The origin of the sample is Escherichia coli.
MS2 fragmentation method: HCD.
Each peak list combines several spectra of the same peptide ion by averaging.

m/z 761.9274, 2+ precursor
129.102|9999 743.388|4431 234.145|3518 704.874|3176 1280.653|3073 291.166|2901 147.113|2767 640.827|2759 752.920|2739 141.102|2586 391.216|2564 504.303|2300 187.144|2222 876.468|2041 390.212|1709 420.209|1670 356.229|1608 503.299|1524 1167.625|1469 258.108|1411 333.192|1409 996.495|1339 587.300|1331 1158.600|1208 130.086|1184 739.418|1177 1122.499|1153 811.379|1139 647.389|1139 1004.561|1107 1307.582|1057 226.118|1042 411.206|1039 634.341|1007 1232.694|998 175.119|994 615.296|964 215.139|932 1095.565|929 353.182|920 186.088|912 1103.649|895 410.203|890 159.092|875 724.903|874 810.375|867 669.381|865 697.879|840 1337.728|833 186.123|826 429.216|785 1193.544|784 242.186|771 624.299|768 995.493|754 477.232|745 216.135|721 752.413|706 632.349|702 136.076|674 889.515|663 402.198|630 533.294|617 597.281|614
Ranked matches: {"KGIY[+57.0215]KLETIEGSK": "75%", "KGIY[+57.0215]KLETLEGSK": "20%"}
Fragment annotation for the leading candidate:
147.113	y1
234.145	y2
291.166	y3
420.209	y4
533.294	y5
634.341	y6
876.468	y8
1004.561	y9
1337.728	y11
697.879	y12++
186.123	b2
647.389	b5
889.515	b7
1103.649	b9
1232.694	b10
129.102	y1-H2O
130.086	y1-NH3
216.135	y2-H2O
402.198	y4-H2O
752.920	parent-H2O++
136.076	immonium Y